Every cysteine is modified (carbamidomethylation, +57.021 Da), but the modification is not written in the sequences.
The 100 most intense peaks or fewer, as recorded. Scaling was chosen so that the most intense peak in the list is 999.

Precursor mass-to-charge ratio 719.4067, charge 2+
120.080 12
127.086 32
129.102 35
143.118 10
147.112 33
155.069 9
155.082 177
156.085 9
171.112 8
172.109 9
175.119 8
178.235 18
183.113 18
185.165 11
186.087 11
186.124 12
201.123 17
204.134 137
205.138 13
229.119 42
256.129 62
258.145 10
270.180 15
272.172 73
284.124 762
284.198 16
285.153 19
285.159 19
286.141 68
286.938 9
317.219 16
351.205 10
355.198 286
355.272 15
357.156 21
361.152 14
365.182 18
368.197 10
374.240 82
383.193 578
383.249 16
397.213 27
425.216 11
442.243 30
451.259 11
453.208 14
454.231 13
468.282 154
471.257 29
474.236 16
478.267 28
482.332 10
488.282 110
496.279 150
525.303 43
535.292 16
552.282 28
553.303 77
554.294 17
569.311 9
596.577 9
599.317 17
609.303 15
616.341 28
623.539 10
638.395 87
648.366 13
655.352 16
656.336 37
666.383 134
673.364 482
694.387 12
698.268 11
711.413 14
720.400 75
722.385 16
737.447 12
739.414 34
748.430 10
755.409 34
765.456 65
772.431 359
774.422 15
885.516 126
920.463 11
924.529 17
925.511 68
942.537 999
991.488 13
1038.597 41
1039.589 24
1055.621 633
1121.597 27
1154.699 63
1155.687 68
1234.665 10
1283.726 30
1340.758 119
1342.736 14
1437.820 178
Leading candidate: PGEVLGLVGQNGIGK (99%)
Chemical formula: C63H108N18O20
Theoretical neutral mass: 1436.7987 Da
Bonds covered: 14 of 14
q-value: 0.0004
Neutral mass: 1436.799 Da
Stretches of unproven order: none
What each peak is: a2 127.09, y1-H2O 129.10, LG-CO internal 143.12, y1 147.11, b2 155.08, b2 M+1 156.09, LG internal 171.11, GQ internal 186.09, y2-H2O 186.12, EV-CO internal 201.12, y2 204.13, y2 M+1 205.14, EV internal 229.12, a3 256.13, VLG internal 270.18, b3 284.12, LGL internal 284.20, GEV internal 286.14, y3 317.22, a4 355.20, b4-H2O 365.18, y4 374.24, b4 383.19, a5 468.28, y5-NH3 471.26, b5-H2O 478.27, y5 488.28, b5 496.28, a6 525.30, b6-H2O 535.29, b6 553.30, y6-NH3 599.32, y6 616.34, b7-H2O 648.37, y7-NH3 656.34, b7 666.38, y7 673.36, y8-NH3 755.41, b8 765.46, y8 772.43, y9 885.52, y10-NH3 925.51, y10 942.54, y11-NH3 1038.60, y11 1055.62, b12 1121.60, y12 1154.70, y13 1283.73, y14 1340.76

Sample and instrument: The study's record names Spodoptera frugiperda and Trichoplusia ni. Sample details: strain: High Five; material: cells; extract: tryptic peptides, high pH reversed-phase prefractionated; method: MaxQuant Andromeda peak list, HCD FTMS. The protein sample was treated with trypsin for digestion. Fragment peaks have been charge-reduced to 1+ wherever their charge could be determined.